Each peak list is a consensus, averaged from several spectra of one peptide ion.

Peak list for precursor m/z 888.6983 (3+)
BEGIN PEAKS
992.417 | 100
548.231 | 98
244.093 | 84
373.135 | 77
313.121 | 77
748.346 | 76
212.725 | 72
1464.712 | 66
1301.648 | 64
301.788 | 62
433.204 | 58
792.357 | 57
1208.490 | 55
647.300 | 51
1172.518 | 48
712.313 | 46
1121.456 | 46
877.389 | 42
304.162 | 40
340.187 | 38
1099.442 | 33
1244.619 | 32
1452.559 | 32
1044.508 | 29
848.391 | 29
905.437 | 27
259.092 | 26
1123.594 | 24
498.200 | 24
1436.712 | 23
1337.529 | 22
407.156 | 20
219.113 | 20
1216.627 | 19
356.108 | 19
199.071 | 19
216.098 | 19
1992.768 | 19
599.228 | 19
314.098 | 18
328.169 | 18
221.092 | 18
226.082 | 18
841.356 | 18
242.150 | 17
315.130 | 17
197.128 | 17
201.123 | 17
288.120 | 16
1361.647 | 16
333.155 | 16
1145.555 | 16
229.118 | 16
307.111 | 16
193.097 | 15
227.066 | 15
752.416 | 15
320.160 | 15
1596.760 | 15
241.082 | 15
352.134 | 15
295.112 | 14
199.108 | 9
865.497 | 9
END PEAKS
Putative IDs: {"NEEPEIEEEIDESEDETVDEER": 0.70, "NEEPEIEEELDESEDETVDEER": 0.30}
Peak assignments for the leading candidate: 304.162 (y2), 433.204 (y3), 548.231 (y4), 647.300 (y5), 748.346 (y6), 877.389 (y7), 992.417 (y8), 1121.456 (y9), 1208.490 (y10), 1337.529 (y11), 1452.559 (y12), 244.093 (b2), 373.135 (b3), 599.228 (b5), 712.313 (b6), 841.356 (b7), 1099.442 (b9), 226.082 (b2-H2O), 227.066 (b2-NH3), 356.108 (b3-NH3), 216.098 (a2), 201.123 (int TV), 229.118 (int ID), 241.082 (int EE-H2O), 259.092 (int EE), 340.187 (int PEI)

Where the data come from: Origin (species): Escherichia coli. The technique used to fragment the peptides was HCD.